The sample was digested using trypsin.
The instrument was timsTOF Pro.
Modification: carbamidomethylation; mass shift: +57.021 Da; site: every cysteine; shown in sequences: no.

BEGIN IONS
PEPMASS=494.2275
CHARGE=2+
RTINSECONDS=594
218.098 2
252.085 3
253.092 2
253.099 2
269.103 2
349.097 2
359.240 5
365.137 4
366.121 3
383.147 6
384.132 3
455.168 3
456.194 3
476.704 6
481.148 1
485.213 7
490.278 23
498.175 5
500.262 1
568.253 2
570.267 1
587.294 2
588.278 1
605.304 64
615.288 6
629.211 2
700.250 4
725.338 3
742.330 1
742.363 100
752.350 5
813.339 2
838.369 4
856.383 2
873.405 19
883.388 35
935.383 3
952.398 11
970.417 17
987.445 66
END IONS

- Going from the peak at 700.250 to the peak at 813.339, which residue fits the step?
  A difference of 113.089 is observed; it matches leucine or isoleucine (L/I), residue mass 113.084.

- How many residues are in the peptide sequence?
  A total of 8 residues.

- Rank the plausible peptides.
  {"NMHDMALR": "99%"}

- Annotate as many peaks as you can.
  359.240 = y3, 490.278 = y4, 605.304 = y5, 742.363 = y6, 873.405 = y7, 383.147 = b3, 498.175 = b4, 629.211 = b5, 700.250 = b6, 813.339 = b7, 587.294 = y5-H2O, 588.278 = y5-NH3, 725.338 = y6-NH3, 856.383 = y7-NH3, 365.137 = b3-H2O, 366.121 = b3-NH3, 481.148 = b4-NH3, 218.098 = a2, 987.445 = precursor, 253.092 = internal-HD, 269.103 = internal-MH, 384.132 = internal-MHD, 455.168 = internal-HDMA